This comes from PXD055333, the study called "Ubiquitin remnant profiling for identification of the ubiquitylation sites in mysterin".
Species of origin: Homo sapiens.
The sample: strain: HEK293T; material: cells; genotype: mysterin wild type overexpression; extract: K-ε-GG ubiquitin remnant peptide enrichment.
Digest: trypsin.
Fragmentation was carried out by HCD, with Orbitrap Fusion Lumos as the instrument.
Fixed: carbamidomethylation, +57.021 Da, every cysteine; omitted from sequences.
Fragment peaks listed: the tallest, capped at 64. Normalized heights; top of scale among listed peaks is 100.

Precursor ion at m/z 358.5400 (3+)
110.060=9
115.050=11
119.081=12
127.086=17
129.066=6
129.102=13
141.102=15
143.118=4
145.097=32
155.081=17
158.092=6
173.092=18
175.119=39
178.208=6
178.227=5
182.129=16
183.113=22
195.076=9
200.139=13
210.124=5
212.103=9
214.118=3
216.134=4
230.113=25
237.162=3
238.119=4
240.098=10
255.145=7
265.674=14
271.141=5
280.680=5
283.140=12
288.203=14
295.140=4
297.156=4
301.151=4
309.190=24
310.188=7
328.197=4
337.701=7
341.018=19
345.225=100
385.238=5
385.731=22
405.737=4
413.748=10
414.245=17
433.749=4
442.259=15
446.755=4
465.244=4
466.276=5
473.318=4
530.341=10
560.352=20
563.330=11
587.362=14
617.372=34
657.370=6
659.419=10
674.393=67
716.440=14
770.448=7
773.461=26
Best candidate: ATQVSK(+114.04)GIR
Match probability: 99%
Runners-up: none
PTMs: a diglycine remnant of ubiquitin on K6; Calculated mass: 1072.5989 Da; Explained intensity: 48%; Precursor neutral mass: 1072.598 Da
What each peak is: 145.097 is a2 | 155.081 is b2-H2O | 158.092 is y1-NH3 | 173.092 is b2 | 175.119 is y1 | 212.103 is internal TQ-H2O | 230.113 is internal TQ | 283.140 is b3-H2O | 288.203 is y2 | 301.151 is b3 | 328.197 is y3-NH3 | 337.701 is y5 2+ | 345.225 is y3 | 442.259 is y7-H2O 2+ | 587.362 is y4 | 657.370 is y5-NH3 | 674.393 is y5 | 773.461 is y6